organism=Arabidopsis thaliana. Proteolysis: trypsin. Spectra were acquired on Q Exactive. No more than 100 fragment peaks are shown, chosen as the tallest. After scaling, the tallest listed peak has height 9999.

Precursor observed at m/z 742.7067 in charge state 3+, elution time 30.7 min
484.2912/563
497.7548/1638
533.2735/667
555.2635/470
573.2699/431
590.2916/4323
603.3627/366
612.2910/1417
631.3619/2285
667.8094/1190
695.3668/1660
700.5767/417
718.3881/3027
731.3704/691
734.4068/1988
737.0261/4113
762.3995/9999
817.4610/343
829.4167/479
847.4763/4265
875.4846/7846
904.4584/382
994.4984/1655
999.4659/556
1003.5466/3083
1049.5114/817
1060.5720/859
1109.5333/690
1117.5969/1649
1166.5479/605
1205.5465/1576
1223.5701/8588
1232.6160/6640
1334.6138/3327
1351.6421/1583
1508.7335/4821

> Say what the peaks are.
533.2735: y(6) | 590.2916: y(7) | 718.3881: y(8) | 994.4984: y(10) | 497.7548: y(10)^2 | 1109.5333: y(11) | 555.2635: y(11)^2 | 1166.5479: y(12) | 1223.5701: y(13) | 612.2910: y(13)^2 | 1351.6421: y(14) | 484.2912: b(4) | 631.3619: b(5) | 762.3995: b(6) | 875.4846: b(7) | 1003.5466: b(8) | 1060.5720: b(9) | 1117.5969: b(10) | 1232.6160: b(11) | 1508.7335: b(13) | 904.4584: b(16)^2 | 573.2699: y(7)-NH3 | 829.4167: y(9)-H2O | 1205.5465: y(13)-H2O | 1334.6138: y(14)-NH3 | 667.8094: y(14)-NH3^2 | 603.3627: a(5) | 734.4068: a(6) | 737.0261: precursor-NH3^3

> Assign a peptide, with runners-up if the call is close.
1) VIRDFMIQGGDFEKGNGTGGK 0.99

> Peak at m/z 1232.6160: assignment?
The peak at m/z 1232.6160 belongs to b(11), i.e. the first 11 residues (VIRDFMIQGGD), charge 1+.

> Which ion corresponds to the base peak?
The signal at m/z 762.3995 is annotated b(6): the first 6 residues (VIRDFM), charge 1+.

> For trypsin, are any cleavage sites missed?
Missed cleavages: 2; C-terminal to R3 and K14.

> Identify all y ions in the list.
y6, y7, y8, y10, y11, y12, y13 and y14.